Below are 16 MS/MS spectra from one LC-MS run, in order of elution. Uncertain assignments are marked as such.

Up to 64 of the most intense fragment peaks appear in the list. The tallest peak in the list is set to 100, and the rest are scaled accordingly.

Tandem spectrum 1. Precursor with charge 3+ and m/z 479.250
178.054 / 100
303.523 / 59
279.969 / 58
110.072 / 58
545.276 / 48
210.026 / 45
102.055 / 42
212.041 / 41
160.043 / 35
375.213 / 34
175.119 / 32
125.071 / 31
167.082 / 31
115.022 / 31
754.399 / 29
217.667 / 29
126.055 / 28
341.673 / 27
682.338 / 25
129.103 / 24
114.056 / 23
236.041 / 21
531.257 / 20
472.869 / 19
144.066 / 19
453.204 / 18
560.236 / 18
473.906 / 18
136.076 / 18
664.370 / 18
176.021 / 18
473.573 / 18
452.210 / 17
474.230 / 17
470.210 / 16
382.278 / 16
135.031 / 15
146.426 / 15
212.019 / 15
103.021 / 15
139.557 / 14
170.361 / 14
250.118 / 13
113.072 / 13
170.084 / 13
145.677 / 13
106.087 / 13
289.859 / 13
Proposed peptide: RAFPPGQHGANQR (60%)
Peak identities: 110.072 [immonium H], 175.119 [y1], 341.673 [y6²⁺], 375.213 [b3], 473.573 [prec-NH3³⁺], 473.906 [prec-NH3³⁺+i], 474.230 [y9-NH3²⁺], 531.257 [y10²⁺], 545.276 [y5], 682.338 [y6], 754.399 [b7]

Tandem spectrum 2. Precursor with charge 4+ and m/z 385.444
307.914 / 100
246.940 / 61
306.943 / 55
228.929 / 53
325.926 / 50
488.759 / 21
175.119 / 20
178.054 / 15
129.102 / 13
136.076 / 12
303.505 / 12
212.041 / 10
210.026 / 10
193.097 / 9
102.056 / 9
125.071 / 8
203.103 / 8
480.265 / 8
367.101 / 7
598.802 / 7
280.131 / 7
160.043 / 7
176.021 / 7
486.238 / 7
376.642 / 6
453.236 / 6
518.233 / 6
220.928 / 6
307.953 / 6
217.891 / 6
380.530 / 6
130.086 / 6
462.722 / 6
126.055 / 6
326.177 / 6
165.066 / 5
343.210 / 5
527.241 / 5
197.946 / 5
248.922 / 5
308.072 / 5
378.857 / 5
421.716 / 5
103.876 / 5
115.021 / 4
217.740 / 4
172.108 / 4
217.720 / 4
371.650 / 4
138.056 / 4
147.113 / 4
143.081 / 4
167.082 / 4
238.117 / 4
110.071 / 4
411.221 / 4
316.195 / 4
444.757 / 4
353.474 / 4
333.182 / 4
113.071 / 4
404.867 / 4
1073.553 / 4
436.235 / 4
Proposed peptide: ENVGYAGRPDHPAR (90%)
Molecular formula: C65H99N23O21
Peak identities: 102.056 [a1], 110.071 [immonium H], 136.076 [immonium Y], 172.108 [y3²⁺], 175.119 [y1], 326.177 [y9³⁺], 343.210 [y3], 380.530 [y10³⁺], 453.236 [y8²⁺], 480.265 [y4], 488.759 [y9²⁺], 598.802 [y11²⁺]

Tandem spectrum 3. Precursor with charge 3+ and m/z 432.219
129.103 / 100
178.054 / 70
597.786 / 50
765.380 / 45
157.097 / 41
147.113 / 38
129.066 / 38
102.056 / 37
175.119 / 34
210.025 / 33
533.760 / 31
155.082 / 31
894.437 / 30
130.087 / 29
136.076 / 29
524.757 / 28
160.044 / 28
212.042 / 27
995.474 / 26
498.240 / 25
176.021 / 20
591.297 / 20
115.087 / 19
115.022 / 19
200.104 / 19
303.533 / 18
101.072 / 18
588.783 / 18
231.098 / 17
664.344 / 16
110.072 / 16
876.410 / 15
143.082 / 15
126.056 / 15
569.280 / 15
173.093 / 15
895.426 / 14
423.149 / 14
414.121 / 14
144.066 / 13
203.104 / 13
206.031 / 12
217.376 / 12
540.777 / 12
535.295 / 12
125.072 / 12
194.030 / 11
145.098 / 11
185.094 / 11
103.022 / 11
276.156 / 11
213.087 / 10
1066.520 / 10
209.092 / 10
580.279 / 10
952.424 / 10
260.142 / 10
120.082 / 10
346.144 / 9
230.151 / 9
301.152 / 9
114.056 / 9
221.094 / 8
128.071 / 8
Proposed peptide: unassigned

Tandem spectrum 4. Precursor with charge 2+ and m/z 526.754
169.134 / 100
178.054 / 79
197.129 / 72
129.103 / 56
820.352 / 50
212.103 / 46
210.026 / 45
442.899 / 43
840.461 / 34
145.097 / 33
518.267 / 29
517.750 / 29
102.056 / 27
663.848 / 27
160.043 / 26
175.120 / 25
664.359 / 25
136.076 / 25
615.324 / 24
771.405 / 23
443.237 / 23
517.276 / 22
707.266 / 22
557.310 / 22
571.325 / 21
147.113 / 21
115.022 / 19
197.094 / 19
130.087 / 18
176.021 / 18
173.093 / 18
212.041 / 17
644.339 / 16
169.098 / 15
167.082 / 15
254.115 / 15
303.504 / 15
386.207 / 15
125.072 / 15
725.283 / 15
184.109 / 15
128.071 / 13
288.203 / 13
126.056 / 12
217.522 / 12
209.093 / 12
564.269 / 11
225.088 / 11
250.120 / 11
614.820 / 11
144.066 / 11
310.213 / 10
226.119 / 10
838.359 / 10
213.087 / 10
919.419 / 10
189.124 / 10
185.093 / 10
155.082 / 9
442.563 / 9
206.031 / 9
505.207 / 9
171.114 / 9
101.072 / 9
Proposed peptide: unidentified

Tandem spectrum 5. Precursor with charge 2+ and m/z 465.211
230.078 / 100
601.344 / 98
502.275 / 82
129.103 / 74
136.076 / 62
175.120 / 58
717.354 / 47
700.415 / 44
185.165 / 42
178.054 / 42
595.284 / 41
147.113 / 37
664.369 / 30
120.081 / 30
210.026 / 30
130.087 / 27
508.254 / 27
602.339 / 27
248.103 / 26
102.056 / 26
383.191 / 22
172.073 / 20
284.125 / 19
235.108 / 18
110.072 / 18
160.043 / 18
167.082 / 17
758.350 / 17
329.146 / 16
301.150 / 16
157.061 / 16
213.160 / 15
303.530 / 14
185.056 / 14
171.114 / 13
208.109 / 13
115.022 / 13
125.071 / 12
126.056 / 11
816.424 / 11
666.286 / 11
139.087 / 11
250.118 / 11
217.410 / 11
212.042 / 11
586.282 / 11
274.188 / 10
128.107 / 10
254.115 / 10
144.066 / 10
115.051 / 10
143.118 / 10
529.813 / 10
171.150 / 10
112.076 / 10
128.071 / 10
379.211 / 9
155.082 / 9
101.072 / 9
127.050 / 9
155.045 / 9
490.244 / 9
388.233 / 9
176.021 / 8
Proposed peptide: NGYSGFER (70%)
Peak identities: 102.056 [immonium E], 120.081 [immonium F], 136.076 [immonium Y], 155.045 [b2-NH3], 172.073 [b2], 175.120 [y1], 490.244 [y4-H2O], 508.254 [y4], 595.284 [y5], 758.350 [y6]

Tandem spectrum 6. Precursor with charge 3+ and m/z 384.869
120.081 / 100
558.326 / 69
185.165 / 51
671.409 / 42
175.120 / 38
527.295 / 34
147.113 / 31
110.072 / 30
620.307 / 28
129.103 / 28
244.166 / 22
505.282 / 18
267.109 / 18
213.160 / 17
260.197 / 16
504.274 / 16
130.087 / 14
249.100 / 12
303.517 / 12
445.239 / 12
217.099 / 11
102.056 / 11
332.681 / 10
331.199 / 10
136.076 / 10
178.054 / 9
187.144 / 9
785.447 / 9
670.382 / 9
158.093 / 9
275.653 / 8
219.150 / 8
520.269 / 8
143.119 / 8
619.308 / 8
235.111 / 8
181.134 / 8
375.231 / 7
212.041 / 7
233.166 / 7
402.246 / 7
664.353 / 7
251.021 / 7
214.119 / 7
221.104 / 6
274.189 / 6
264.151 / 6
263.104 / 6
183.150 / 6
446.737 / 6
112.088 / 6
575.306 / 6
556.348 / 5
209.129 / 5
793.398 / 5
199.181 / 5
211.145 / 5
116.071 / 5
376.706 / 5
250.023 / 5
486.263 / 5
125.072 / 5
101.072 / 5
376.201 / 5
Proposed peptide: TEHPLAEDLK (90%)
Molecular formula: C50H81N13O18
Peak identities: 102.056 [immonium E], 110.072 [immonium H], 129.103 [y1-H2O], 130.087 [y1-NH3], 147.113 [y1], 260.197 [y2], 486.263 [y4-H2O], 504.274 [y4], 575.306 [y5], 670.382 [y6-H2O], 785.447 [y7]

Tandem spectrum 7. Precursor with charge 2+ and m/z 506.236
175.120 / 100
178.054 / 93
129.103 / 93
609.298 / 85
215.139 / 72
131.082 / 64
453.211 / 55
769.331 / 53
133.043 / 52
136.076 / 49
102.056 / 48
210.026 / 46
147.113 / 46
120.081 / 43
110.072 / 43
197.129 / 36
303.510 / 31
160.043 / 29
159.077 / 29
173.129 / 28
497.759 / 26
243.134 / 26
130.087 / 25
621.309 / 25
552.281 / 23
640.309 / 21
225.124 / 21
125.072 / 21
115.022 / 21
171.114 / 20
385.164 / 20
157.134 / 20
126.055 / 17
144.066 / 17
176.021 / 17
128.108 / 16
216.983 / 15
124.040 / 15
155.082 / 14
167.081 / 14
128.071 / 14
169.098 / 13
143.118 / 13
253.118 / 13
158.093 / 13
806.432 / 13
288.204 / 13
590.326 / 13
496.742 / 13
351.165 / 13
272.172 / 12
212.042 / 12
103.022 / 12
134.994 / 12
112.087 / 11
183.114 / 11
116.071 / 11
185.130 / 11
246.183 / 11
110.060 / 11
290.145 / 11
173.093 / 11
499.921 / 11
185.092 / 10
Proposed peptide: ELC(cam)GVYDR (95%)
Molecular formula: C42H66N12O15S
Peak identities: 102.056 [a1], 112.087 [immonium R-NH3], 133.043 [immonium C(cam)], 136.076 [immonium Y], 158.093 [y1-NH3], 175.120 [y1], 215.139 [a2], 225.124 [b2-H2O], 243.134 [b2], 290.145 [y2], 385.164 [y6²⁺], 453.211 [y3], 552.281 [y4], 609.298 [y5], 769.331 [y6]

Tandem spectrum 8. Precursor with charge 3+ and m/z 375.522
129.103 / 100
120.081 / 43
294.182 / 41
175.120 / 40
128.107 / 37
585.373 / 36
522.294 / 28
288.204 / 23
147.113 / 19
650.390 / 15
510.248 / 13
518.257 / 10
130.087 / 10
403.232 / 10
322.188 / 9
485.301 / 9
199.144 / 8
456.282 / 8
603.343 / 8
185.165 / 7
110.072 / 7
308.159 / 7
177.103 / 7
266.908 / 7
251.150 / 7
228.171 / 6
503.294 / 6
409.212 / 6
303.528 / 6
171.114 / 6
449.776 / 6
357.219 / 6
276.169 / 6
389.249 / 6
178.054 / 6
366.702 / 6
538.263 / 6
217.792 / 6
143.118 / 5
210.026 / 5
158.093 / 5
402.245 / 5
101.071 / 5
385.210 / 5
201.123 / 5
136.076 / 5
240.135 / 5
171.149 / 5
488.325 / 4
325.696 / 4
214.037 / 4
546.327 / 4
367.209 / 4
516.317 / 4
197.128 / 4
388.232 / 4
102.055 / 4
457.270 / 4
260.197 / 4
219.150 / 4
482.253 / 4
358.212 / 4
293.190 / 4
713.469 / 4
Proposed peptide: LHAMGPDDLR (95%)
Molecular formula: C47H77N15O15S
Peak identities: 110.072 [immonium H], 158.093 [y1-NH3], 175.120 [y1], 251.150 [b2], 288.204 [y2], 308.159 [y5²⁺], 322.188 [b3], 403.232 [y3], 482.253 [a5], 510.248 [b5], 518.257 [y4]

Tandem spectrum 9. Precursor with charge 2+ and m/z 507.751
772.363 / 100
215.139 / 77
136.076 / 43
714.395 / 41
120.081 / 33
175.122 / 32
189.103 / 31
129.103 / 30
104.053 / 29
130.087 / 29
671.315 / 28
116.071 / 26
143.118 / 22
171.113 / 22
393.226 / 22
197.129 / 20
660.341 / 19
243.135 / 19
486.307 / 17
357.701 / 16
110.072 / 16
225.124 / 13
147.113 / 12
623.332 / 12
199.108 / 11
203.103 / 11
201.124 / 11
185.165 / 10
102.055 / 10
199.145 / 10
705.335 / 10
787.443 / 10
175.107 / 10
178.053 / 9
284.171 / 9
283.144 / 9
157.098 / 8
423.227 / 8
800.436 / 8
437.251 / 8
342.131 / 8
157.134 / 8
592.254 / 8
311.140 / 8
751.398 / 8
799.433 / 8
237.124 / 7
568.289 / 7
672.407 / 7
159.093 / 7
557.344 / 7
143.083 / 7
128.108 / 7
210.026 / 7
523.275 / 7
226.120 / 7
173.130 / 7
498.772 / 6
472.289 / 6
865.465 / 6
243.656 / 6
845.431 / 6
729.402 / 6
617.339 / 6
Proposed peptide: TIEDYFAR (30%)
Peak identities: 102.055 [immonium E], 120.081 [immonium F], 136.076 [immonium Y], 175.122 [y1], 197.129 [b2-H2O], 215.139 [b2], 393.226 [y3], 671.315 [y5]

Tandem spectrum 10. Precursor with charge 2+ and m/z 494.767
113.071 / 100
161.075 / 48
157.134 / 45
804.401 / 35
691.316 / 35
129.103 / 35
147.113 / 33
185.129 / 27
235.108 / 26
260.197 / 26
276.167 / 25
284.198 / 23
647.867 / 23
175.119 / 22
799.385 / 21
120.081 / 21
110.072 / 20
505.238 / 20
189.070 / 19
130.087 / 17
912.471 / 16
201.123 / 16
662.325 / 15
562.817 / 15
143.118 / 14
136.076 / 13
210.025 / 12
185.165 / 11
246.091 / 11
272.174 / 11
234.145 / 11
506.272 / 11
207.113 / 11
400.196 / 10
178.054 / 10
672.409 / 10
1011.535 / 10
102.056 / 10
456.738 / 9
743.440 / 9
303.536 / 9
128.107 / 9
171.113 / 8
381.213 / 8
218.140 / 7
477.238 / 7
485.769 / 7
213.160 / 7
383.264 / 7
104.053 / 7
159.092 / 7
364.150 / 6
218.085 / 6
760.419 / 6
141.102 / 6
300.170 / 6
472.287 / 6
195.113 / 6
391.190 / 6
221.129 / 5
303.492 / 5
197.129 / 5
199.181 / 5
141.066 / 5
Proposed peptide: AILWNDTR (95%)
Molecular formula: C44H69N13O13
Peak identities: 157.134 [a2], 159.092 [immonium W], 175.119 [y1], 185.129 [b2], 276.167 [y2], 391.190 [y3], 505.238 [y4], 691.316 [y5], 804.401 [y6]
Looks chimeric with: GMGLIVLHSGHFSK/3 at m/z 494.94, with 147.113 [y1], 189.070 [b2], 234.145 [y2], 246.091 [b3], 381.213 [y3], 662.325 [y6], 799.385 [y7], 912.471 [y8], 1011.535 [y9]

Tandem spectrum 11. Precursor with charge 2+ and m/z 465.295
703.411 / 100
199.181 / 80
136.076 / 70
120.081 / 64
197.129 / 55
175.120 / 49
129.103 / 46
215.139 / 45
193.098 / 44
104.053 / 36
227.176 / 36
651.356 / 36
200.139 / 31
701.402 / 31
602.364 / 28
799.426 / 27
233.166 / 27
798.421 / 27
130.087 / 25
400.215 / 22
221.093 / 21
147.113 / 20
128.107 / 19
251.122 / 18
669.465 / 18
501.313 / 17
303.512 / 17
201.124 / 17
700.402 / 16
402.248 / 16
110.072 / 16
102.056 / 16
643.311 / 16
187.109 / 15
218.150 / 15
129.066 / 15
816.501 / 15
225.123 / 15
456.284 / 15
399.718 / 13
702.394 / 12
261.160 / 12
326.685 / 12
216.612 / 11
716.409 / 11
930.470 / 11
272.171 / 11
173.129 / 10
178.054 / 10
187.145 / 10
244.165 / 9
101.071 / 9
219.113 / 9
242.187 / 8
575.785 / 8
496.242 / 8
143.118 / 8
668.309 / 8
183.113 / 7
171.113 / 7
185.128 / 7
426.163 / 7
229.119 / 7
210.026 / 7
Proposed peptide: LLTTVLNR (95%)
Molecular formula: C41H76N12O12
Peak identities: 175.120 [y1], 199.181 [a2], 227.176 [b2], 402.248 [y3], 456.284 [prec-H2O²⁺], 501.313 [y4], 602.364 [y5], 703.411 [y6], 816.501 [y7]

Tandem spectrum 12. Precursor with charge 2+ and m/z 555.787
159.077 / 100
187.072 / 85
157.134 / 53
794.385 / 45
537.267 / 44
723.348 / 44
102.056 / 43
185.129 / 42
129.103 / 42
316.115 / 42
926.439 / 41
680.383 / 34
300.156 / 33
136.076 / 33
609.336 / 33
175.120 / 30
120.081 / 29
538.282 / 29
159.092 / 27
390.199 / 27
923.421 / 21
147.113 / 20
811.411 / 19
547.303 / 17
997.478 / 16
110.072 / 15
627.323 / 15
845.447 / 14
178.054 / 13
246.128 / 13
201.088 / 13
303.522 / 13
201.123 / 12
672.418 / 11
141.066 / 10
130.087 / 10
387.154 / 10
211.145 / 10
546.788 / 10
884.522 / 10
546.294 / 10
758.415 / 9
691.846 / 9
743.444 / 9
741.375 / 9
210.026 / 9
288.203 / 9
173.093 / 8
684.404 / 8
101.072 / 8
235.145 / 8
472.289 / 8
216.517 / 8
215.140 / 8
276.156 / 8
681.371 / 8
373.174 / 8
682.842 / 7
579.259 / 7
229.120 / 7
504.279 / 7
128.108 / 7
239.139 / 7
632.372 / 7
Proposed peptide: LADM(ox)AAAYLR (65%)
Peak identities: 136.076 [immonium Y], 157.134 [a2], 175.120 [y1], 185.129 [b2], 288.203 [y2], 300.156 [b3], 546.788 [prec-H2O²⁺], 794.385 [y7-NH3], 811.411 [y7], 926.439 [y8], 997.478 [y9]

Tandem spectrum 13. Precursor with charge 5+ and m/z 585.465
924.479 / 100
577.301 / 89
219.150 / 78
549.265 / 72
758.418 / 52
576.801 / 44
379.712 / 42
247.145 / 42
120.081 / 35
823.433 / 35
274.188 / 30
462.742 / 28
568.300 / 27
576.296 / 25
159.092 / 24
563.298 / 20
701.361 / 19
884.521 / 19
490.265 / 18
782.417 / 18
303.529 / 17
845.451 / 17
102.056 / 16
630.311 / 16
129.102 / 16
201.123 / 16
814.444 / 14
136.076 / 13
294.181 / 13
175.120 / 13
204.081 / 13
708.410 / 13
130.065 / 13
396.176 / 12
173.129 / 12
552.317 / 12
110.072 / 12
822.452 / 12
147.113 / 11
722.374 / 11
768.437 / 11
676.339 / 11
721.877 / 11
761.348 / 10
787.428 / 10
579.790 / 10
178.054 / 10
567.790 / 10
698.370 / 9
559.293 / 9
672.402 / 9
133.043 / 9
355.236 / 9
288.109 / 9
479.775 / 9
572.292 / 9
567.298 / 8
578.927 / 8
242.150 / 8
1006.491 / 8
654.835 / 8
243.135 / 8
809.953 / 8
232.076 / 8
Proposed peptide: not identified

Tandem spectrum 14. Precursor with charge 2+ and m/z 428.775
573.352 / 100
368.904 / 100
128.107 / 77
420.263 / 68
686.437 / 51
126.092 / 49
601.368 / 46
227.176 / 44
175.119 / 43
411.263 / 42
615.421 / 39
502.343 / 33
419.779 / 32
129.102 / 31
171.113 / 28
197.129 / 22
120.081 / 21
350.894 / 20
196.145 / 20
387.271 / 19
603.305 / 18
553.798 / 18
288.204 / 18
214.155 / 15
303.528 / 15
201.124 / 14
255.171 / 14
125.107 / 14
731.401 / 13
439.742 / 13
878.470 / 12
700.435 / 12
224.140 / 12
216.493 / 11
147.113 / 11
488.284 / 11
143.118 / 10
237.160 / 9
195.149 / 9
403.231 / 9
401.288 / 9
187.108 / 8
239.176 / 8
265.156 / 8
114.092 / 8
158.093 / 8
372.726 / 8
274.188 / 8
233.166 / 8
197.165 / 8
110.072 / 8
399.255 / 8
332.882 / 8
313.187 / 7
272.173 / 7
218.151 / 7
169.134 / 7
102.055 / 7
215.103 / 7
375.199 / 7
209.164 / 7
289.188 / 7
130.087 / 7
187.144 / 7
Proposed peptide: no peptide assigned

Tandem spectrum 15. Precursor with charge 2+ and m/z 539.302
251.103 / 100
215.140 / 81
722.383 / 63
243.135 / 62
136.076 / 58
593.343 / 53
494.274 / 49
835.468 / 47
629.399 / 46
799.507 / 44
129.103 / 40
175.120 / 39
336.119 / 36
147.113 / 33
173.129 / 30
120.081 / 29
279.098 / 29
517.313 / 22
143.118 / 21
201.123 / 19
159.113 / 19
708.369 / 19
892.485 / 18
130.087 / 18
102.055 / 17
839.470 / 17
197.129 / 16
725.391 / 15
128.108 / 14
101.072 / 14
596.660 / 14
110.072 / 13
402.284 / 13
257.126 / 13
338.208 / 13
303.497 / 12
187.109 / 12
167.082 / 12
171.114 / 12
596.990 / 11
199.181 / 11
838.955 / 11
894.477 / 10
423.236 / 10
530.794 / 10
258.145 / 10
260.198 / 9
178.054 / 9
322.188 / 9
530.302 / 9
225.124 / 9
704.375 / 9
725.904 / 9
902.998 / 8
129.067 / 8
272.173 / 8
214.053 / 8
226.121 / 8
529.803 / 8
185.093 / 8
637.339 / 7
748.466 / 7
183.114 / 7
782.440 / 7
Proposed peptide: DYGIGAQILK (80%)
Peak identities: 101.072 [immonium Q], 129.103 [y1-H2O], 130.087 [y1-NH3], 136.076 [immonium Y], 147.113 [y1], 251.103 [a2], 257.126 [int(GAQ)], 260.198 [y2], 279.098 [b2], 336.119 [b3], 530.302 [prec-H2O²⁺], 530.794 [prec-NH3²⁺], 629.399 [y6], 799.507 [y8]

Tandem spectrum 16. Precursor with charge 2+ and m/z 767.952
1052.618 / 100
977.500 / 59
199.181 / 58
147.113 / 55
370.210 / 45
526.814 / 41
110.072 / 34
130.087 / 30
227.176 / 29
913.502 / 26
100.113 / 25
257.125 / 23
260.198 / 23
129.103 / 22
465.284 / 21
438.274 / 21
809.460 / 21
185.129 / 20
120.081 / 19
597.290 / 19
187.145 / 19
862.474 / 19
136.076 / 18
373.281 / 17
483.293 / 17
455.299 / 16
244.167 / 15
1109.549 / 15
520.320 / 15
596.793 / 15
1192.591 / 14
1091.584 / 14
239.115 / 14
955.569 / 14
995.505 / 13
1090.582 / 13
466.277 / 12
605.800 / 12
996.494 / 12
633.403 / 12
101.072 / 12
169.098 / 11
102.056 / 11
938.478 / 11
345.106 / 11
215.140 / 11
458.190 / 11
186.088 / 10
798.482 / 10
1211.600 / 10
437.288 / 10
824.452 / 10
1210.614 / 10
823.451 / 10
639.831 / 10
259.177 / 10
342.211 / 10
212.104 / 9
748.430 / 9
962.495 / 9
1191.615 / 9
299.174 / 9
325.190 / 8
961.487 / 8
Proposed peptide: LAGQLPPGFTPVLPK (85%)
Molecular formula: C74H119N17O18
Peak identities: 101.072 [immonium Q], 120.081 [immonium F], 129.103 [y1-H2O], 130.087 [y1-NH3], 147.113 [y1], 185.129 [b2], 244.167 [y2], 257.125 [int(AGQ)], 299.174 [int(GQL)], 370.210 [b4], 455.299 [a5], 465.284 [b5-H2O], 483.293 [b5], 526.814 [y10²⁺], 955.569 [y9], 1052.618 [y10]
Looks chimeric with: IITHPNFNGNTLDNDIM(ox)LIK/3 at m/z 767.06, with 227.176 [b2], 260.198 [y2], 373.281 [y3], 520.320 [y4], 633.403 [y5], 748.430 [y6], 823.451 [b7], 862.474 [y7], 977.500 [y8], 1090.582 [y9]

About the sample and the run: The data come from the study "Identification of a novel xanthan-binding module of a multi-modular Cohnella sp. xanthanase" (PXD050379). The specimen is from Cohnella sp. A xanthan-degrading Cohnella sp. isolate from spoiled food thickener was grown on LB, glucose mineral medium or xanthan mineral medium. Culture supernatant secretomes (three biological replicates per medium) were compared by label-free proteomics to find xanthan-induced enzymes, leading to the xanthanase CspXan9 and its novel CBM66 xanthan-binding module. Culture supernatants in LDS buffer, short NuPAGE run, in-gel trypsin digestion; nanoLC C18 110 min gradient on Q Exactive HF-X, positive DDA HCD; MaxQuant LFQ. Sample details: strain: 56 VKM B-36720; genome: JAZDQE000000000; material: culture supernatant (secretome); extract: in-gel tryptic digest. The peptides result from digestion with trypsin. Fragmentation = HCD.